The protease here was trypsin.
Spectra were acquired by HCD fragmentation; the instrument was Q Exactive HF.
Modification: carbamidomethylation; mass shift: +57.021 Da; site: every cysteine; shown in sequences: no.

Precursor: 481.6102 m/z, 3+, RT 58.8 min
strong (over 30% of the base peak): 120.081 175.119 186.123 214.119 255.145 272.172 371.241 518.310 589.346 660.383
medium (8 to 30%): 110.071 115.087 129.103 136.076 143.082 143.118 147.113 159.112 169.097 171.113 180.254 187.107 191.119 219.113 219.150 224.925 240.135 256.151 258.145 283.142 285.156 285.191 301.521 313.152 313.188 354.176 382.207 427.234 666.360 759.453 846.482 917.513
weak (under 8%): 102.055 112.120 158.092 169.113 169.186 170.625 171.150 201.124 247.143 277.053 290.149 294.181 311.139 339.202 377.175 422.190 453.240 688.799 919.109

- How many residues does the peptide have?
  Length: 15 residues.

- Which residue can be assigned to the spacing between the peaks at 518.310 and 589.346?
  For a gap of 71.036, the match is alanine (A), with residue mass 71.037.

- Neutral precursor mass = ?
  The m/z less the proton mass (1.00728), all multiplied by 3, is 1441.809 Da.

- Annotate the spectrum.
  175.119  y1
272.172  y2
371.241  y3
186.123  y3++
518.310  y4
589.346  y5
660.383  y6
759.453  y7
846.482  y8
917.513  y9
214.119  b3
313.188  b4
427.234  b5
158.092  y1-NH3
255.145  y2-NH3
666.360  b8-H2O
285.191  a4
115.087  internal-AA-CO
143.082  internal-AA
143.118  internal-VA-CO
159.112  internal-SV-CO
169.097  internal-SV-H2O
171.113  internal-VA
187.107  internal-SV
191.119  internal-AF-CO
219.113  internal-AF
219.150  internal-FV-CO
240.135  internal-VAS-H2O
247.143  internal-FV
258.145  internal-VAS
285.156  internal-NVA
290.149  internal-AAF
120.081  imm(F)

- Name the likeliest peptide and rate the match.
  GGVVNVASVAAFVPR
Confidence in the match: 99%
Alternative assignments: none in contention

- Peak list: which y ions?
  y1, y2, y3, y4, y5, y6, y7, y8 and y9.

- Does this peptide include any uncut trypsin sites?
  Count: 0.

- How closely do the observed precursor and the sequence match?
  The mass error is +3.2 ppm, as the calculated m/z is 481.6087.